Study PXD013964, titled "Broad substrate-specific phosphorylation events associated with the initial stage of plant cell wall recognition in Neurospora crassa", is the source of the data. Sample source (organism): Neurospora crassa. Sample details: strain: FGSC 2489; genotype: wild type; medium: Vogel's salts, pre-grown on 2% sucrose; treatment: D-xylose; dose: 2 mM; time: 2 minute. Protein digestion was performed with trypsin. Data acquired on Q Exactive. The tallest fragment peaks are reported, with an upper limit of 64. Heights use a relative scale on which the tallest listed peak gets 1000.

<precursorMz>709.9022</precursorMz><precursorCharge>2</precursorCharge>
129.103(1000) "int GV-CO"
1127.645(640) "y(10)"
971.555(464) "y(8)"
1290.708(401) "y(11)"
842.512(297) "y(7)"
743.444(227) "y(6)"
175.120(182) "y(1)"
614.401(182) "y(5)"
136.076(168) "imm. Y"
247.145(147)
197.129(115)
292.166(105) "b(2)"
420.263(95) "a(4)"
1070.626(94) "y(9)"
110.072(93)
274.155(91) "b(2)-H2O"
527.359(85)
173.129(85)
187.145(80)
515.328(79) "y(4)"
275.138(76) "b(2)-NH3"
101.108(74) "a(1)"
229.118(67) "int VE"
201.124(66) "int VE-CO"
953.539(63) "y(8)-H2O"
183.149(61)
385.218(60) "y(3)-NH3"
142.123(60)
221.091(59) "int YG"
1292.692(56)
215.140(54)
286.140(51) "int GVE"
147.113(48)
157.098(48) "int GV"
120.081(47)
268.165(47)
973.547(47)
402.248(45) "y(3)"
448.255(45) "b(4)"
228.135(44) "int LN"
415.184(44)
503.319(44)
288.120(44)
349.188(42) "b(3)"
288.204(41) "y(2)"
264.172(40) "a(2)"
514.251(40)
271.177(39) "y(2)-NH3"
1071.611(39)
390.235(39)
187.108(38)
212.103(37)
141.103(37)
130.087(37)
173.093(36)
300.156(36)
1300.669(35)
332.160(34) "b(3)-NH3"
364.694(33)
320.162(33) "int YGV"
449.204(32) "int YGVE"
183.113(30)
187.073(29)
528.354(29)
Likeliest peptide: KYGVEVEVLNLR
P(correct): 0.99
Also possible: none found
Formula: C64H107N17O19; Monoisotopic mass: 1417.7929 Da; Source protein: Pyruvate dehydrogenase E1 component subunit beta (ace-3, Q1K937); Protein positions: 278-289; Taxon: Neurospora crassa; Residues the ladder does not order: none